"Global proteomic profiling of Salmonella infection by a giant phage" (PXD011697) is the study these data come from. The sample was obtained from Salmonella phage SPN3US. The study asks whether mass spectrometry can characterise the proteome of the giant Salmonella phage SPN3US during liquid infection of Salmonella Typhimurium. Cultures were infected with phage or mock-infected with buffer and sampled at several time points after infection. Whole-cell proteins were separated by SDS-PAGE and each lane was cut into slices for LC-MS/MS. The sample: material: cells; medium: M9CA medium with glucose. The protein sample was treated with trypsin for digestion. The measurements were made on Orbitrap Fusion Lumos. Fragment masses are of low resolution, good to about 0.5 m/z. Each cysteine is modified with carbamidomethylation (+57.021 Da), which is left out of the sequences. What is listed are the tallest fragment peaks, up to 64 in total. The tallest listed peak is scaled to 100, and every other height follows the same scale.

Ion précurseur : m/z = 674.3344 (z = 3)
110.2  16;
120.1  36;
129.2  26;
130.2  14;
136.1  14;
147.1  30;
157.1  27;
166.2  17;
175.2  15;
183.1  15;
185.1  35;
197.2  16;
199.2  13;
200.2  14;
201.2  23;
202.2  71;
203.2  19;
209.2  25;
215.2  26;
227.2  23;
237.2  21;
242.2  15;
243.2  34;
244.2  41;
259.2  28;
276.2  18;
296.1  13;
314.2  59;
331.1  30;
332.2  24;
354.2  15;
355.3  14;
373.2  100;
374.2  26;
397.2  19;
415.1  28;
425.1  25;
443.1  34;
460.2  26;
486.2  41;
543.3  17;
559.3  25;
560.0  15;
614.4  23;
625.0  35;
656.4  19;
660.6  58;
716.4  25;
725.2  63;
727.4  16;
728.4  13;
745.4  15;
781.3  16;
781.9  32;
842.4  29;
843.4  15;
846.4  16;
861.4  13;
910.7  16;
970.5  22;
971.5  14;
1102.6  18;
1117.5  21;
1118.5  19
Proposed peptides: {"SNEEIEAMFQDIKLPEK": "99%"}
PTMs: none
Molecular formula: C88H141N21O31S
Calculated monoisotopic mass: 2019.9823 Da
Error: -0.5 ppm
Share of listed intensity explained: 48%
Bond coverage: 15 of 16
Fragment annotation:
mz,ion
147.1,y1
276.2,y2
373.2,y3
486.2,y4
614.4,y5
727.4,y6
842.4,y7
970.5,y8
1117.5,y9
559.3,y9²⁺
625.0,y10²⁺
660.6,y11²⁺
725.2,y12²⁺
910.7,y15²⁺
202.2,b2
331.1,b3
460.2,b4
259.2,y2-NH3
443.1,b4-NH3
745.4,a7
120.1,immonium F
374.2,y3 isotope
843.4,y7 isotope
971.5,y8 isotope